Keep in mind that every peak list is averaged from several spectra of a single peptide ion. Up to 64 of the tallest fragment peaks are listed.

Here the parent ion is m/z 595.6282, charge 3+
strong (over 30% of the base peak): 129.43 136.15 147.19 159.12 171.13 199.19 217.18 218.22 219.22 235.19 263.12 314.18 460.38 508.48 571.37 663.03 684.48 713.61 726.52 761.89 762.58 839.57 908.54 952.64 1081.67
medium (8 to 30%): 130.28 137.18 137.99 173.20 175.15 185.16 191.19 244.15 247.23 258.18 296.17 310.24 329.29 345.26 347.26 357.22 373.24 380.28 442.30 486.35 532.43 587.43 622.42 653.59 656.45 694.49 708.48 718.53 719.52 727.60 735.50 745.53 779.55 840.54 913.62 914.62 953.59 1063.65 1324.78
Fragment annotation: y1 147.19 | y2 218.22 | y3 347.26 | y4 460.38 | y6 726.52 | y7 839.57 | y8 952.64 | y9 1081.67 | y11 1324.78 | y11++ 663.03 | y12++ 713.61 | y13++ 761.89 | y13+++ 508.48 | b2 263.12 | y3-H2O 329.29 | y6-H2O 708.48 | y9-H2O 1063.65 | y9-H2O++ 532.43 | a2 235.19 | y4-H2O or y11+++ 442.30 | y6 iso1 727.60 | y7 iso1 840.54 | y8 iso1 953.59
Sequence: FDPTDQELIEHLEAK
Probability correct: 99%
Cleavages seen: 11 of 14
Stretches of unproven order: F1-D2, D5-Q6, E10-H11

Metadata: The sample originates from Zea mays. Acquired with HCD fragmentation. Fragment masses are of low resolution, good to about 0.5 m/z.